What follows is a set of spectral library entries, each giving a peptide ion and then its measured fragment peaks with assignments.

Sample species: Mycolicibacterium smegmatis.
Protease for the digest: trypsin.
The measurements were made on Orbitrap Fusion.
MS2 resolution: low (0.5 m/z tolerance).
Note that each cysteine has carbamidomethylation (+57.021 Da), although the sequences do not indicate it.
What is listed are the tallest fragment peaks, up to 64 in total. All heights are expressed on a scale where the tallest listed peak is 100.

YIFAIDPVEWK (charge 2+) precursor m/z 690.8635
129.2	30	y1-18
130.1	15	?
136.1	82	?
147.1	12	y1
155.1	10	?
157.0	10	?
159.1	14	imm. W
169.2	12	?
173.1	22	?
175.1	17	?
185.1	21	?
187.1	10	?
191.1	11	?
197.1	10	?
201.1	20	?
211.2	10	?
215.2	13	?
219.2	19	?
229.2	9	?
233.2	11	?
237.2	20	?
249.1	100	a2
256.2	13	?
277.2	33	b2
283.2	10	?
313.2	10	?
326.1	26	?
333.2	23	y2
345.2	11	?
365.0	12	?
396.3	14	a3
424.2	12	b3
426.5	15	?
441.2	13	?
444.2	14	?
456.3	27	?
462.3	13	y3
484.1	9	?
544.3	10	y4-17
569.4	12	?
589.3	9	?
631.3	9	?
634.2	12	?
658.3	69	y5
659.5	16	y5 13C
678.4	10	?
683.3	11	?
702.4	10	?
754.6	12	?
765.5	18	?
766.5	11	?
773.4	23	y6
827.4	13	?
841.5	9	?
851.6	18	?
852.6	12	?
886.5	16	y7
926.5	12	?
927.5	9	?
957.6	14	y8
1104.7	19	y9
1105.5	12	y9 13C
1169.6	10	?
1170.7	16	?
Confidence: 0.99

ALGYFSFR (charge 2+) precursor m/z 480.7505
120.2	7	imm. F
129.1	9	?
130.1	6	?
131.1	11	?
136.1	40	imm. Y
141.1	6	?
143.1	10	?
157.1	88	a2
158.1	12	?
159.1	18	?
169.1	15	?
171.1	6	?
173.1	7	?
175.2	36	y1
183.2	5	?
185.1	26	b2
186.9	8	?
193.1	12	?
201.1	9	?
207.1	5	?
221.1	6	?
235.0	5	?
240.2	13	?
242.2	12	b3
244.2	5	?
272.1	10	?
288.1	14	?
305.2	12	y2-17
307.8	5	?
322.2	7	y2
337.2	9	?
355.2	7	?
359.1	4	?
364.2	8	?
368.2	5	?
392.2	10	y3-17
399.6	11	?
409.2	13	y3
427.3	4	?
435.3	27	?
437.2	6	?
439.2	7	?
450.2	6	?
490.9	10	?
499.9	25	?
535.3	30	?
539.3	8	y4-17
540.4	11	?
556.3	37	y4
557.3	7	y4 13C
578.9	45	?
597.4	15	?
614.4	8	?
627.5	13	?
628.4	13	?
656.8	6	?
710.4	7	?
719.4	12	y5
776.4	100	y6
777.3	31	y6 13C
781.6	6	?
790.4	6	?
847.4	17	?
848.3	4	?
Confidence: 0.99

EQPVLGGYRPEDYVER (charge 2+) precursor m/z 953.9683
129.1	32	?
130.1	11	?
175.1	36	y1
185.0	6	?
226.1	7	?
232.1	9	?
240.2	13	b2-18
258.1	12	b2
300.4	7	?
303.2	9	?
329.3	6	?
347.2	9	?
365.2	9	?
373.2	7	?
386.3	8	y3-17
428.5	9	?
442.4	8	?
444.4	9	?
454.1	6	?
461.2	7	?
463.2	6	?
473.3	6	?
474.8	6	?
542.5	18	?
544.3	6	?
549.2	9	?
555.7	6	?
566.4	29	y4
567.4	16	b5
574.3	8	?
597.7	7	?
611.0	9	?
632.0	8	?
647.7	7	?
656.6	86	?
657.5	16	?
661.4	7	?
693.5	7	?
705.0	8	?
768.4	7	?
769.5	14	?
770.4	8	?
817.1	13	?
825.6	14	y14^2
848.4	7	?
865.6	9	?
869.6	7	?
889.7	26	y15^2
907.5	14	y7
922.2	14	?
936.6	18	?
945.2	100	parent-18^2
946.0	14	?
1044.3	8	?
1046.5	9	y8-17
1072.5	8	?
1125.6	9	?
1140.2	11	?
1238.5	8	?
1266.2	10	?
1311.6	8	?
1323.5	12	?
1341.7	14	b12
1342.7	10	b12 13C
Confidence: 0.99

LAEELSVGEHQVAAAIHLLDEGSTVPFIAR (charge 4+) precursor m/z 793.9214
129.1	9	?
157.1	57	y1-18 or a2
173.1	9	?
175.1	11	y1
185.2	57	b2
186.2	9	?
201.0	22	?
231.1	11	?
259.1	14	?
302.4	25	y5^2
312.2	9	?
330.3	11	?
415.3	10	a4
443.3	15	b4
506.2	17	y4
507.6	12	?
511.4	10	?
566.2	11	?
586.5	10	?
597.4	12	b11^2
601.2	12	?
603.4	100	y5
604.4	26	y5 13C
622.6	16	?
623.5	13	?
657.8	28	?
702.4	9	y6
714.6	10	?
771.5	17	a8
772.5	10	?
777.8	19	?
778.7	25	?
803.7	9	y7
822.2	9	?
829.0	10	?
862.3	22	?
863.4	14	?
873.4	11	?
878.6	9	b17^2
892.5	11	?
905.1	10	?
933.5	9	?
934.7	22	?
935.7	10	?
947.7	25	?
948.6	15	?
990.9	12	?
991.6	12	b19^2
992.4	16	?
1004.6	12	?
1047.5	12	b10-18
1063.7	11	?
1076.6	23	y10
1077.6	15	y10 13C
1114.6	10	?
1123.3	18	y21^2
1191.6	43	y11
1192.6	18	y11 13C
1217.7	12	?
1218.6	11	?
1304.8	22	y12
1305.7	25	?
1417.9	12	y13
1418.9	10	y13 13C
Confidence: 0.99